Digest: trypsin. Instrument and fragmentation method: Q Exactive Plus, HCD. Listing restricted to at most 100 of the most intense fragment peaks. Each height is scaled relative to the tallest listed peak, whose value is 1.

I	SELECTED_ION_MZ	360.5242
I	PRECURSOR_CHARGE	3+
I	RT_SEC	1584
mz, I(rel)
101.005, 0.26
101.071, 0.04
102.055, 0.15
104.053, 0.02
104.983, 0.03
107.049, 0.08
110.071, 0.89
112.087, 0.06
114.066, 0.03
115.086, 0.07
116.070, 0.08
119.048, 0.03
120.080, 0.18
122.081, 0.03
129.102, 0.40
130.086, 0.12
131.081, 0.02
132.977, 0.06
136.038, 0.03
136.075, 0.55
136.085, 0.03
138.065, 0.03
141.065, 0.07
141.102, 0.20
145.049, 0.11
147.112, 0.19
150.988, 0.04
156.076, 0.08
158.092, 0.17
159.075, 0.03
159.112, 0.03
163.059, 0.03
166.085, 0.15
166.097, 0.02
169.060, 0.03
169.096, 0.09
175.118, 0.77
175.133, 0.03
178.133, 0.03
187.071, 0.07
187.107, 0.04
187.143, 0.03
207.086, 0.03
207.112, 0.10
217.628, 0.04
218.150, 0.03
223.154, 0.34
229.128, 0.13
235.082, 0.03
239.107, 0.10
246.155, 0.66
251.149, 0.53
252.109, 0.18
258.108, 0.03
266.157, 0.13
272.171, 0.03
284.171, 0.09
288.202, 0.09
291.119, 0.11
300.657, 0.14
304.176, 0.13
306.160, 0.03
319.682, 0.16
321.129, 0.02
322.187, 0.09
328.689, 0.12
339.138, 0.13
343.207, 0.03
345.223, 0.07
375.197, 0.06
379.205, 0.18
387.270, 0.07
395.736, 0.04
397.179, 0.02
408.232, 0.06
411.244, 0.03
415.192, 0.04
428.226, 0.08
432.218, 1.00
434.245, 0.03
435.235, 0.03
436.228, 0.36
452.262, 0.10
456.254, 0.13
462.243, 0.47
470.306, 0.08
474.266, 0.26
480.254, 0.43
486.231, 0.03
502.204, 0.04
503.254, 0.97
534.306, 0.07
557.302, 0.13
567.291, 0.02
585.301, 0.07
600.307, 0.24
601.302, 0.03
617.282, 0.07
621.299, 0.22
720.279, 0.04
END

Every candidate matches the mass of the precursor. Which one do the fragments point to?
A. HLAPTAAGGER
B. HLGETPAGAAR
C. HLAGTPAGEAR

C. Matches among the b and y ions: 3 for A, 3 for B and 11 for C.

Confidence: confident, 99%
What each peak is: 102.06: Imm-E, 110.07: Imm-H, 112.09: Imm-R-NH3, 131.08: internal GT-CO, 141.07: internal GT-H2O, 141.10: internal PA-CO, 158.09: y1-NH3, 159.08: internal GT, 169.06: internal GE-H2O, 169.10: internal PA, 175.12: y1, 187.07: internal GE, 223.15: a2, 229.13: y2-NH3, 246.16: y2, 251.15: b2, 258.11: internal AGE, 300.66: y6^2, 304.18: b3-H2O, 322.19: b3, 375.20: y3, 379.21: b4, 415.19: y4-NH3, 432.22: y4, 452.26: a5, 462.24: b5-H2O, 480.25: b5, 486.23: y5-NH3, 503.25: y5, 600.31: y6